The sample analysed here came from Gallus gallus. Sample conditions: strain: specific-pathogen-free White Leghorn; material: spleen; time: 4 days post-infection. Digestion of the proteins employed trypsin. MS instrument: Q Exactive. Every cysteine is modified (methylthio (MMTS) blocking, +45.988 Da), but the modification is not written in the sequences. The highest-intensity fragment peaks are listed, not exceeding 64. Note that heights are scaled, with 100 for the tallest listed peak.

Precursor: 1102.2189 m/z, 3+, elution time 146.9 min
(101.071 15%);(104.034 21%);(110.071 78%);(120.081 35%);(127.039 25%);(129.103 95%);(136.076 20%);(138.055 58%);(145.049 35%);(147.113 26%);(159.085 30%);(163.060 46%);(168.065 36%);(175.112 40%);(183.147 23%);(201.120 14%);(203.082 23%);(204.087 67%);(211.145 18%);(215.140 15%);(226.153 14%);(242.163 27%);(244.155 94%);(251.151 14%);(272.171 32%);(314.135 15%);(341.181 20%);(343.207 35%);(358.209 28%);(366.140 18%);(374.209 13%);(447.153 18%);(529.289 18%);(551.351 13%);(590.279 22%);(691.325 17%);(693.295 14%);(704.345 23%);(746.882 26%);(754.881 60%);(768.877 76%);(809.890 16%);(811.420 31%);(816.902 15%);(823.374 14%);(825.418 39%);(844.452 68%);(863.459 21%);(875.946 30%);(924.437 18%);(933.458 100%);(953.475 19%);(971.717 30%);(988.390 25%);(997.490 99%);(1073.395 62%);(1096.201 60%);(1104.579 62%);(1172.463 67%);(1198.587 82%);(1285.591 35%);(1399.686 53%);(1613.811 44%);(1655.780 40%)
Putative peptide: SRLESLGTPGTWNHITDQIGMFSFTGLNPK
P(correct): 90%
Modified residues: none
Mass error: +0.1 ppm
Share of listed intensity explained: 44%
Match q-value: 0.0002
Protein's organism: Gallus gallus
Observed mass: 3303.635 Da
Order not fixed by the main ion series: S1-T8, P9-N13, G20-F22, S23-L27, N28-P29
Ion assignments:
101.071	imm Q
110.071	imm H
120.081	imm F
129.103	y1-18
147.113	y1
226.153	y2-18
341.181	y3-17
358.209	y3
768.877	b14(2+)
816.902	b15-17(2+)
825.418	b15(2+)
844.452	b8
863.459	y8
875.946	b16(2+)
924.437	b17-18(2+)
933.458	b17(2+)
953.475	y17(2+)
997.490	b18(2+)
1096.201	prec-18(3+)
1198.587	y11
1399.686	b13
1655.780	y15